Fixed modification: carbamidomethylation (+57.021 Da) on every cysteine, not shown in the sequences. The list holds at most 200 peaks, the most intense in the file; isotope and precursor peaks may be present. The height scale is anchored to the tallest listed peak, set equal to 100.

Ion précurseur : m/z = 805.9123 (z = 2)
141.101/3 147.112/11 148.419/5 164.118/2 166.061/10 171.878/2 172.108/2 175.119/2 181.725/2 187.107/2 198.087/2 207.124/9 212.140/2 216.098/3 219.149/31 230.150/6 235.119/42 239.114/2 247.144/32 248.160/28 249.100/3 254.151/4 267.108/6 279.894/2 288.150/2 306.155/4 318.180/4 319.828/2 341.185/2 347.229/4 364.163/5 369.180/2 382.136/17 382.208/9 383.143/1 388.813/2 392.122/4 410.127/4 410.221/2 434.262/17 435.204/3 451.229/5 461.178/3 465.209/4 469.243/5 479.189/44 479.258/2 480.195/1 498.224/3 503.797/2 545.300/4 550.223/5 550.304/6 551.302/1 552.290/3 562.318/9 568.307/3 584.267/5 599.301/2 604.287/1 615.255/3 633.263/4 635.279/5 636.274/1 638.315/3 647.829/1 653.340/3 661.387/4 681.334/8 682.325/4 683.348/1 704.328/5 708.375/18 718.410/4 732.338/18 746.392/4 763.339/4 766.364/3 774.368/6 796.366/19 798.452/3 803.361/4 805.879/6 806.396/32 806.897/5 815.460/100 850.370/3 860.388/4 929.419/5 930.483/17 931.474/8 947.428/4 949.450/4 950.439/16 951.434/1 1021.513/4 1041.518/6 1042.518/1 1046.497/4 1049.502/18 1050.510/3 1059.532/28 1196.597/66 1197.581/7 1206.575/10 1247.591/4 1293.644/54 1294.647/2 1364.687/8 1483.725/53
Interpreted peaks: y1+ +K (147.112) | y2+ +T (248.160) | y3+ +V (347.229) | y4+ +S (434.262) | y5+ +Q (562.318) | y6+ +V (661.387) | y7+ +G (718.410) | y8+ +P (815.460) | y9+ +D (930.483) | y10+ +E (1059.532) | y11+ +H (1196.597) | y12+ +P (1293.644) | y13+ +A (1364.687) | b2+ +VF (247.144) | b3+ +A (318.180) | b5+ +PH (552.290) | b6+ +E (681.334) | b7+ +D (796.366) | b9+ +PG (950.439) | b10+ +V (1049.502) | b13++ +QSV (682.325) | y2-H2O+ (230.150) | y5-NH3+ (545.300) | y10-H2O+ (1041.518) | y12-H2O++ (638.315) | a2+ (219.149) | a6+ (653.340) | a10+ (1021.513) | int. SV (187.107) | int. QS-H2O (198.087) | int. PH-CO (207.124) | int. QS (216.098) | int. PH (235.119) | int. HE-CO (239.114) | int. HE-H2O (249.100) | int. PGV (254.151) | int. HE (267.108) | int. APH (306.155) | int. PHE (364.163) | int. HED (382.136) | int. PGVQ (382.208) | int. PGVQS (469.243) | int. PHED (479.189) | int. PGVQSV (568.307) | int. PHEDPG (633.263) | int. PHED isotope (480.195) | b9+ isotope (951.434) | y10-H2O+ isotope (1042.518) | b10+ isotope (1050.510) | y12+ isotope (1294.647)
Hits:
- VFAPHEDPGVQSVTK: 99%
Modified residues: none
Molecular formula: C72H111N19O23
Monoisotopic mass: 1609.8100 Da
Share of listed intensity explained: 68%
Backbone bonds with an ion: 13 of 14
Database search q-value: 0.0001
From protein: Transaldolase (g.24552, A0A1B6FT49)
Precursor neutral mass: 1609.810 Da

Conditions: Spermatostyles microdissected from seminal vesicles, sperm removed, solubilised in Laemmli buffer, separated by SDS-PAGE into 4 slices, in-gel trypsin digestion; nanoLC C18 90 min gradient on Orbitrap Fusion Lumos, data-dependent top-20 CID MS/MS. The sample: organism: Cuerna striata; material: spermatostyles (pooled from several males); extract: SDS-PAGE gel slice, in-gel tryptic digest; fraction: gel slice 3. Enzyme used for proteolysis: trypsin. For these measurements the instrument was Orbitrap Fusion Lumos.